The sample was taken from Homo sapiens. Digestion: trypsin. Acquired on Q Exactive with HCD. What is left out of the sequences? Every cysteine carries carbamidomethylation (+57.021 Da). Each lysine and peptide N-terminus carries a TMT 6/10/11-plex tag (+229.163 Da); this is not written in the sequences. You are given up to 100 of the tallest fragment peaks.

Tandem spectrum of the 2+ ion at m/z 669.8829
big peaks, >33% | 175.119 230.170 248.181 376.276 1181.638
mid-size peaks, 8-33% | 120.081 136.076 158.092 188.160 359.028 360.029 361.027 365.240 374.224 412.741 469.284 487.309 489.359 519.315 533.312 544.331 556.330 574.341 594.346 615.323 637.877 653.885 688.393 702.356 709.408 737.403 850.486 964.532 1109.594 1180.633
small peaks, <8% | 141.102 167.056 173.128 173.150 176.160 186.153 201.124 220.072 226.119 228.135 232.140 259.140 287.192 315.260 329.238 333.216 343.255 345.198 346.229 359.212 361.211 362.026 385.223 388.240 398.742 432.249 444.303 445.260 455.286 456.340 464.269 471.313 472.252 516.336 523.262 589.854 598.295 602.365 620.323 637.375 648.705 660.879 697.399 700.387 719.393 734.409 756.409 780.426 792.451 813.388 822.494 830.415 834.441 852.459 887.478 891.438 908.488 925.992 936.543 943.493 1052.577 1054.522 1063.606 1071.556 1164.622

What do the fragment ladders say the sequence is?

With a charge of 2+, the precursor at m/z 669.8829 amounts to 1337.751 Da as a neutral molecule.

y ladder, starting at 19.018 for water plus a proton, read from the C-terminus:
y1 175.119: +156.101 = R
y? 602.365: +427.246 = a gap of unknown composition
y? 852.459: +250.094 = a gap that fits S + Y (order open)
y? 1052.577: +200.118 = a gap that fits L/I + S, or T + V (order open)
Interval from the last y ion to the full peptide (MH+): 286.18 = G with the terminal +229.16

Series: b; read from: N-terminus; start: a proton (1.007):
b1 287.192: +286.185 = G with the terminal +229.16
b2 374.224: +87.032 = S
b3 487.309: +113.085 = L/I
b4 574.341: +87.032 = S
b5 737.403: +163.062 = Y
b6 850.486: +113.083 = L/I
b7 964.532: +114.046 = N
b8 1063.606: +99.074 = V
Final b -> MH+ less water: 257.14 = a gap that fits R + T (order open)

Given the precursor mass, the b ion at 1063.606 and the y ion at 175.119 break bonds that are 101.04 apart: T

The peptide comes out as GSLSYLNVTR, calculated mass 1337.751 Da. Note that the steps do not separate L from I.

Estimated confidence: high
Interpreted peaks: 136.08 (immonium Y), 158.09 (y1-NH3), 175.12 (y1), 230.17 (whole tag), 259.14 (y2-NH3), 287.19 (b1), 346.23 (a2), 374.22 (b2), 472.25 (y4-NH3), 487.31 (b3), 556.33 (b4-H2O), 574.34 (b4), 602.37 (y5), 660.88 (parent-H2O^2), 709.41 (a5), 719.39 (b5-H2O), 737.40 (b5), 822.49 (a6), 834.44 (y7-H2O), 850.49 (b6), 852.46 (y7), 936.54 (a7), 964.53 (b7), 1052.58 (y9), 1063.61 (b8)